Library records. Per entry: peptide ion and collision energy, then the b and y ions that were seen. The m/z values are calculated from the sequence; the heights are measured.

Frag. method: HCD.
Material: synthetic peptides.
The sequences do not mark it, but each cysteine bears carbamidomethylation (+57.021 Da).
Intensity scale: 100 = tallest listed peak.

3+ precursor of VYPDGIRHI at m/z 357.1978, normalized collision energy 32
132.102: 32 y1,
269.161: 21 y2,
404.227: 21 y7++,
425.262: 16 y3,
595.367: 82 y5,
710.394: 100 y6,
807.447: 19 y7

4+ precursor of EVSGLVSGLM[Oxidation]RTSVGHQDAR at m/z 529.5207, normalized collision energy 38
175.119: 28 y1,
181.095: 2 y3++,
229.118: 14 b2,
245.124: 3 y4++,
246.156: 100 y2,
313.654: 14 y5++,
342.165: 9 y6++,
361.183: 9 y3,
391.699: 3 y7++,
481.909: 6 y13+++,
489.242: 22 y4,
510.920: 26 y14+++,
543.942: 7 y15+++,
563.789: 5 y10++,
626.300: 7 y5,
637.307: 8 y11++,
683.322: 15 y6,
693.849: 5 y12++,
722.360: 17 y13++,
765.876: 61 y14++,
815.410: 19 y15++,
842.462: 5 b9,
869.422: 5 y8,
970.470: 4 y9

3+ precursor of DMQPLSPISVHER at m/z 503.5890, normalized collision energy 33
175.119: 16 y1,
221.114: 5 y3++,
247.075: 43 b2,
270.648: 2 y4++,
304.162: 9 y2,
314.164: 5 y5++,
370.706: 6 y6++,
375.133: 16 b3,
419.233: 73 y7++,
441.220: 27 y3,
462.749: 63 y8++,
472.186: 1 b4,
519.291: 6 y9++,
540.289: 14 y4,
567.817: 33 y10++,
627.321: 74 y5,
672.302: 1 b6,
740.405: 20 y6,
837.458: 100 y7,
924.490: 78 y8,
1037.574: 19 y9

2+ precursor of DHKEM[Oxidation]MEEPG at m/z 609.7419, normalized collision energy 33
173.092: 100 y2,
253.093: 9 b2,
302.135: 2 y3,
381.188: 3 b3,
394.657: 1 b6++,
459.178: 3 b7++,
510.231: 4 b4,
523.700: 8 b8++,
657.266: 3 b5,
788.307: 4 b6,
917.349: 6 b7,
1046.392: 18 b8

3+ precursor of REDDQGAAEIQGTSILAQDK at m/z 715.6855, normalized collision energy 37
147.113: 9 y1,
262.140: 17 y2,
286.151: 2 b2,
322.635: 6 b5++,
351.146: 9 b6++,
386.665: 7 b7++,
390.198: 15 y3,
401.178: 13 b3,
422.183: 4 b8++,
461.235: 39 y4,
486.704: 2 b9++,
516.205: 33 b4,
574.320: 31 y5,
635.787: 3 b12++,
644.263: 8 b5,
687.404: 9 y6,
701.285: 41 b6,
772.322: 46 b7,
774.436: 10 y7,
843.359: 44 b8,
875.483: 7 y8,
932.505: 27 y9,
972.402: 100 b9,
1060.563: 6 y10,
1085.486: 11 b10,
1173.647: 2 y11,
1213.544: 3 b11,
1270.566: 2 b12

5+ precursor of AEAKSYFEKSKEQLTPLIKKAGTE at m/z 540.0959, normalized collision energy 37
148.060: 100 y1,
201.087: 62 b2,
244.129: 4 b5++,
249.108: 9 y2,
272.124: 8 b3,
317.182: 4 y6++,
373.724: 7 y7++,
400.219: 7 b4,
430.266: 10 y8++,
478.792: 70 y9++,
487.251: 27 b5,
505.262: 67 y5,
529.316: 13 y10++,
580.965: 5 b15+++,
613.316: 5 b16+++,
633.357: 85 y6,
634.030: 5 y17+++,
650.314: 18 b6,
683.053: 6 y18+++,
714.409: 9 y13++,
737.407: 4 y19+++,
746.441: 44 y7,
766.418: 7 y20+++,
797.383: 6 b7,
859.525: 13 y8,
956.578: 47 y9,
1057.625: 4 y10

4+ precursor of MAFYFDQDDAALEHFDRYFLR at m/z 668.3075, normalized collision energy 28
175.119: 9 y1,
203.085: 87 b2,
350.153: 64 b3,
377.722: 3 y5++,
489.589: 8 y11+++,
508.769: 7 y7++,
513.217: 12 b4,
551.611: 5 y13+++,
577.299: 19 y8++,
589.953: 7 y14+++,
632.639: 18 y15+++,
641.820: 25 y9++,
670.982: 40 y16+++,
698.362: 36 y10++,
720.004: 97 y17+++,
733.881: 49 y11++,
769.399: 50 y12++,
774.359: 57 y18+++,
823.382: 33 y19+++,
826.913: 53 y13++,
847.061: 5 y20+++,
884.426: 67 y14++,
948.455: 41 y15++,
1005.969: 100 y16++,
1079.503: 69 y17++,
1161.035: 11 y18++